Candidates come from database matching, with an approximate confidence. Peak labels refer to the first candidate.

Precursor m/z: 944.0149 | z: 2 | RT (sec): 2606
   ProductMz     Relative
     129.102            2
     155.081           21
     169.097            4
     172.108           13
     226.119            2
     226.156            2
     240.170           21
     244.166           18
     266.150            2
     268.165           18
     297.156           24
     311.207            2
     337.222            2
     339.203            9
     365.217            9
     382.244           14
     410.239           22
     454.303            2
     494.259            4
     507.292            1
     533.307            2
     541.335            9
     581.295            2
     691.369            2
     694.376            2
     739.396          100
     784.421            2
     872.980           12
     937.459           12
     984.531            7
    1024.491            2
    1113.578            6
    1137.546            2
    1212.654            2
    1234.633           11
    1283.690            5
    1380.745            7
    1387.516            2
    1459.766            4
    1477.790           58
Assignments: y_2 +PK at 244.166; y_4 +PL at 454.303; y_5 +S at 541.335; y_7 +QD at 784.421; y_9 +SI at 984.531; y_10 +E at 1113.578; y_11 +V at 1212.654; y_12 +A at 1283.690; y_13 +P at 1380.745; y_14 +P at 1477.790; y_14 2+ at 739.396; y_17 2+ +PGI at 872.980; b_4 at 297.156; b_5 +I at 410.239; b_6 +P at 507.292; y_1-H2O at 129.102; y_2-H2O at 226.156; y_14-H2O at 1459.766; a_5 at 382.244; PG internal at 155.081; AP internal at 169.097; APG internal at 226.119; PPA internal at 266.150; PGI internal at 268.165; APGI internal at 339.203; PGIP internal at 365.217; PPAVE internal at 494.259; PGIPPA internal at 533.307; PPAVES internal at 581.295
Suggested sequence: AAPGIPPAVESIQDSPLPK
Conf.: 0.99
Calculated mass: 1886.0149 Da
Matched intensity: 84%
Source protein: Tubulin-specific chaperone C (TBCC, Q15814)
Position in protein: 154-172
Organism: Homo sapiens
Observed mass: 1886.015 Da

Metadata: organism=Homo sapiens. Precursors were fragmented using HCD.